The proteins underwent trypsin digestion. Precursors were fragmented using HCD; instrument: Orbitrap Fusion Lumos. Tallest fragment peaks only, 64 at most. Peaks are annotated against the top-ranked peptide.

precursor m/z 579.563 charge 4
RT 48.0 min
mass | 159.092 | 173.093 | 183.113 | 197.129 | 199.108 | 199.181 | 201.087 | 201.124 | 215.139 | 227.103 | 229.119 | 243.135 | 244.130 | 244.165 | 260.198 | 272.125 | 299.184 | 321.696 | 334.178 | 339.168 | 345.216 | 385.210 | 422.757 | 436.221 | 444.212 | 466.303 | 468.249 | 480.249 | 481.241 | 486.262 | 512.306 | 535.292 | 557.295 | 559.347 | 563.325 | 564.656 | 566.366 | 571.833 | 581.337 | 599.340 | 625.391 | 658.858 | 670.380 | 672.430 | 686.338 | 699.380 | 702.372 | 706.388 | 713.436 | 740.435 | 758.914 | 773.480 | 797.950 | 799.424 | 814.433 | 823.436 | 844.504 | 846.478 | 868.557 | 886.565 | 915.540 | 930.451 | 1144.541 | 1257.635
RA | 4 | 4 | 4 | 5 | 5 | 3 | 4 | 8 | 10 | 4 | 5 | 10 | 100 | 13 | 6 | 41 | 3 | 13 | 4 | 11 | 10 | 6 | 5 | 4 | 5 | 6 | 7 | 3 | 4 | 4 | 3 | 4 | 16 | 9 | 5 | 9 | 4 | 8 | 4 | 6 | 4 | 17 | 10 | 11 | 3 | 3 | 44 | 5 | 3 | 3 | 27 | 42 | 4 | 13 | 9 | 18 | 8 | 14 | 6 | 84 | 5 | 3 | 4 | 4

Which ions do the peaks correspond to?
y2 +LK 260.198; y9^2 571.833; y10^2 +C[Propionamide] 658.858; y11^2 +S 702.372; y12^2 +L 758.914; y13^2 +E 823.436; b2 +AE 201.087; b4 +KD 444.212; b5 +L 557.295; b6 +L 670.380; b7 +E 799.424; y9-NH3^2 563.325; y13-H2O^2 814.433; a2 173.093

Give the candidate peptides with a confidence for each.
AEKDLLELSC[Propionamide]NELRQELLK (good)

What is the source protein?
Cytospin-B (SPECC1, Q5M775), residues 589 to 607.

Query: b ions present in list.
b2, b4, b5, b6 and b7.

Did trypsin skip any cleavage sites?
Yes; the enzyme missed 2, after K3 and R14.

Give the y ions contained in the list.
y2, y9, y10, y11, y12 and y13.